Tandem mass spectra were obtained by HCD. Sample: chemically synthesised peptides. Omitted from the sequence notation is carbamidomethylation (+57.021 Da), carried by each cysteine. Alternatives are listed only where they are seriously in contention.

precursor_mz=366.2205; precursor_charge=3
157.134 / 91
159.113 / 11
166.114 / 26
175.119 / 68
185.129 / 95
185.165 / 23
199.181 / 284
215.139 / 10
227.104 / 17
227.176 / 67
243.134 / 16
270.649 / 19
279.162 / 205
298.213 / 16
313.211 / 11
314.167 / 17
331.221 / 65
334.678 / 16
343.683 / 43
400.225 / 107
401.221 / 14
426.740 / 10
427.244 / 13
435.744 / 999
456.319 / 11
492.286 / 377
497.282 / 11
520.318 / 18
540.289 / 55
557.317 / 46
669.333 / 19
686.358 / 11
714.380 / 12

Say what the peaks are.
- y1, 175.12
- y2, 331.22
- y2^2+, 166.11
- y4, 557.32
- y4^2+, 279.16
- y5, 686.36
- y5^2+, 343.68
- y6^2+, 400.23
- y7^2+, 435.74
- y8^2+, 492.29
- b2, 227.18
- b3, 298.21
- y2-H2O, 313.21
- y4-NH3, 540.29
- y4-NH3^2+, 270.65
- y5-NH3, 669.33
- y5-H2O^2+, 334.68
- y7-H2O^2+, 426.74
- a2, 199.18
- int. LA-CO, 157.13
- int. LA, 185.13
- int. LE-CO, 215.14
- int. EP, 227.10
- int. LE, 243.13

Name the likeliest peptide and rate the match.
LLALEPERR
Conf.: near certain, 99%

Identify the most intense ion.
m/z 435.744 is assigned as y7^2+, that is, the last 7 residues (ALEPERR), charge 2+.